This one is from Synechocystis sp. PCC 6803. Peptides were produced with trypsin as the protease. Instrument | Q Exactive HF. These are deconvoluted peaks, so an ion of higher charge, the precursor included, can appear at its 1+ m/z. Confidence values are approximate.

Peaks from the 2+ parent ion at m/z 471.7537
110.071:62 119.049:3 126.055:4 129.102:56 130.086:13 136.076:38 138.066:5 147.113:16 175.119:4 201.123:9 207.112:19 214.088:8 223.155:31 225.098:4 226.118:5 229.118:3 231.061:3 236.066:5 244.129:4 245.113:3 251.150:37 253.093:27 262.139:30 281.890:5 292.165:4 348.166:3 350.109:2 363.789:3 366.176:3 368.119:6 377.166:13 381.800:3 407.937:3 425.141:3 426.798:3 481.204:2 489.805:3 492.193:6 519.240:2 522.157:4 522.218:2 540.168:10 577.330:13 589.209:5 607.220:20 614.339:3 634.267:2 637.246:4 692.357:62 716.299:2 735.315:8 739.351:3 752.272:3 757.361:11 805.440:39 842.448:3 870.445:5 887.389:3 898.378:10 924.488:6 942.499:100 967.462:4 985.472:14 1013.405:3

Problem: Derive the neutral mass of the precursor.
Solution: The neutral mass is 941.493 Da, from (m/z − 1.00728) × 2.

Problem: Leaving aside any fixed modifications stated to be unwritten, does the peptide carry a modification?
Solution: The answer is no.

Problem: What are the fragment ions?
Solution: 942.50 (prec), 692.36 (y6), 110.07 (H immonium), 805.44 (y7), 251.15 (b2), 223.16 (a2), 577.33 (y5), 175.12 (y1), 366.18 (b3), 348.17 (b3-18)

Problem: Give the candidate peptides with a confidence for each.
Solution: HLDTTLSR, probability 0.95

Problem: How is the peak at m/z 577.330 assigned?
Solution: Identity of m/z 577.330: y5 - the last 5 residues (TTLSR), charge 1+.